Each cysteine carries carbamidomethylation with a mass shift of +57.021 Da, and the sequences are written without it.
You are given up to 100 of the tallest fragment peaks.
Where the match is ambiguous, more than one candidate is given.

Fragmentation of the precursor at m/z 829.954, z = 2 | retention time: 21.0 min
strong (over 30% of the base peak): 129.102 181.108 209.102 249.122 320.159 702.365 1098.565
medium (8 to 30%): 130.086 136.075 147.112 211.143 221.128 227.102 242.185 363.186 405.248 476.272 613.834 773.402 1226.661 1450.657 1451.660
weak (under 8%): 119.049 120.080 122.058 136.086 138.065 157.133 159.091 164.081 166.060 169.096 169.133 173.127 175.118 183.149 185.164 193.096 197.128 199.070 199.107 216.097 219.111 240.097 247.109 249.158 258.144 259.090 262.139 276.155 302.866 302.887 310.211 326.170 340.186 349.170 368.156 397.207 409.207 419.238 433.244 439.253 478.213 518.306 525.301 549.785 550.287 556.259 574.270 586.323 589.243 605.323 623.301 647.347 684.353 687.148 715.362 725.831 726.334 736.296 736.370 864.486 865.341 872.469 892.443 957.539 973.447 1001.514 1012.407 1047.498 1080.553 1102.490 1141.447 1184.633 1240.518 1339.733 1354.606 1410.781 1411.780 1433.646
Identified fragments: imm. F (120.080), y1-H2O (129.102), y1-NH3 (130.086), y1 (147.112), AP internal (169.096), PE-CO internal (199.107), FA internal (219.111), a2 (221.128), PE internal (227.102), IK internal (242.185), b2 (249.122), y2-H2O (258.144), y2 (276.155), b3 (320.159), PEV internal (326.170), PEL internal (340.186), y3 (363.186), PEVA internal (397.207), a4 (405.248), b4 (433.244), y4 (476.272), y10 2+ (549.785), y10 2+ isotope (550.287), PELSE internal (556.259), y11 2+ (613.834), PEVAPE internal (623.301), y6-H2O (684.353), y6 (702.365), y7 (773.402), y8 (872.469), b9 (957.539), y9 (1001.514), y10-H2O (1080.553), y10 (1098.565), y11 (1226.661), y12 (1339.733), y13 (1410.781), y13 isotope (1411.780)
Candidate: TFAIKPEVAPELSEK [0.99]
Mods: none | Calculated monoisotopic mass: 1657.8927 Da | Share of listed intensity explained: 60% | Bond coverage: 12 of 14 | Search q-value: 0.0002 | Source protein: F-box only protein 40 (Fbxo40, P62932) | Location: 544-558 | Taxon: Mus musculus
Likely also present: HAPLVEFEEEESDK (2+), giving b2 (209.102), y2 (262.139), y3 (349.170), b4 (419.238), y4 (478.213), b5 (518.306), b6 (647.347), y6 (736.296), y7 (865.341), y8 (1012.407), y9 (1141.447), y10 (1240.518), y12 (1450.657)

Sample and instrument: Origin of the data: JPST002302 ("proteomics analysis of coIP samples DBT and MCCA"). Derived from Mus musculus. The sample: genotype: wild type; treatment: anti-MCCA antibody pull-down. The enzyme used for digestion was trypsin. Acquired on Q Exactive with HCD.